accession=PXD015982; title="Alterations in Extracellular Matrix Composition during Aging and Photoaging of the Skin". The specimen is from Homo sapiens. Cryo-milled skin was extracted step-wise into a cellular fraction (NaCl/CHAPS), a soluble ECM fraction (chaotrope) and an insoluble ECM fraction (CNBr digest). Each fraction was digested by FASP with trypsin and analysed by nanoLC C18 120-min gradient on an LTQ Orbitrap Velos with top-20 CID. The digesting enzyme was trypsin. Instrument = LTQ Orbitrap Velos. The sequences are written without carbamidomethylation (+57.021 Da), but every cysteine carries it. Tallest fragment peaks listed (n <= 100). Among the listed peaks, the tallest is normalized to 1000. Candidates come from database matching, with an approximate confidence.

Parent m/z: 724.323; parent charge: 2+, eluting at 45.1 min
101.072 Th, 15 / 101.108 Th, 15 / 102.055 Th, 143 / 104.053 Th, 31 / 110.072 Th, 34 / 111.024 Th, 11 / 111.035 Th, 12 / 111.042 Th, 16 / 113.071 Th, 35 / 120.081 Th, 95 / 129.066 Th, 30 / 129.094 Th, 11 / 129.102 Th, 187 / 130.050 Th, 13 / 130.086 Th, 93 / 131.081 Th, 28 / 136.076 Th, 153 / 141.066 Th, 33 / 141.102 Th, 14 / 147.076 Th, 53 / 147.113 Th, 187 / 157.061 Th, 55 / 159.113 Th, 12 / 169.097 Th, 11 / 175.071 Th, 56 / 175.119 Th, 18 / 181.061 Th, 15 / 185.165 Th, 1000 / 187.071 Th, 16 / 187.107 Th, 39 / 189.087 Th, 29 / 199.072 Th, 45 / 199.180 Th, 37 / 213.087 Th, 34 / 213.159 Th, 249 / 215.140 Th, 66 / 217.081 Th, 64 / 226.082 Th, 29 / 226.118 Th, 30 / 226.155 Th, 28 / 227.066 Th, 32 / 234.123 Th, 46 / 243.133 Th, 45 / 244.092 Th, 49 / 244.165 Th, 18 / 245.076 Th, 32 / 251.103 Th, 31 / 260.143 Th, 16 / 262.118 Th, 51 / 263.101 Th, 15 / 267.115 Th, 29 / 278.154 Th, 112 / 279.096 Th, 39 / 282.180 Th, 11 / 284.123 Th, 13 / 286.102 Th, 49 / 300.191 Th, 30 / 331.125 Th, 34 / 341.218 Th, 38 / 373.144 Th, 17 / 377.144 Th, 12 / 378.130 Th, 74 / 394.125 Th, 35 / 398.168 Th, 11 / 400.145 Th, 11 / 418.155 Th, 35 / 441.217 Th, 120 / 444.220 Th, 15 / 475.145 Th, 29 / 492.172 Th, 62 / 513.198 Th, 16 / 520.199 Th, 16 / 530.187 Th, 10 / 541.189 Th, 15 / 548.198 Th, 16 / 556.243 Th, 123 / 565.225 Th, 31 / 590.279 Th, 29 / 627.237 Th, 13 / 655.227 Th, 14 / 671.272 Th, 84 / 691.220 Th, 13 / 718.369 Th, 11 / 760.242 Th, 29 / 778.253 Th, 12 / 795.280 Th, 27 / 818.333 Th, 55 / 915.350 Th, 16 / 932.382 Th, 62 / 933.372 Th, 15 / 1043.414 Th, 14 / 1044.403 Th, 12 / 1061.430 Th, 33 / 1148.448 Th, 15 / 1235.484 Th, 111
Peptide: LVSSENFDDYMK
Chance of being right: 99%
Competing matches: none found
Formula: C63H94N14O23S | Calculated monoisotopic mass: 1446.6337 Da | Explained intensity: 78% | Observed mass: 1446.631 Da
Ion assignments:
147.113 y1
278.154 y2
441.217 y3
556.243 y4
671.272 y5
818.333 y6
932.382 y7
1061.430 y8
1148.448 y9
1235.484 y10
213.159 b2
300.191 b3
129.102 y1-H2O
130.086 y1-NH3
260.143 y2-H2O
915.350 y7-NH3
1043.414 y8-H2O
1044.403 y8-NH3
282.180 b3-H2O
185.165 a2
147.076 SS-CO internal
157.061 SS-H2O internal
159.113 VS-CO internal
169.097 VS-H2O internal
175.071 SS internal
187.107 VS internal
189.087 SE-CO internal
199.072 SE-H2O internal
217.081 SE internal
226.082 EN-H2O internal
234.123 NF-CO internal
244.092 EN internal
251.103 DY-CO internal
262.118 NF internal
263.101 FD internal
279.096 DY internal
331.125 SEN internal
377.144 NFD internal
378.130 FDD internal
394.125 DDY internal
418.155 SSEN internal
492.172 NFDD internal
541.189 FDDY internal
101.108 imm. K
102.055 imm. E
104.053 imm. M
120.081 imm. F
136.076 imm. Y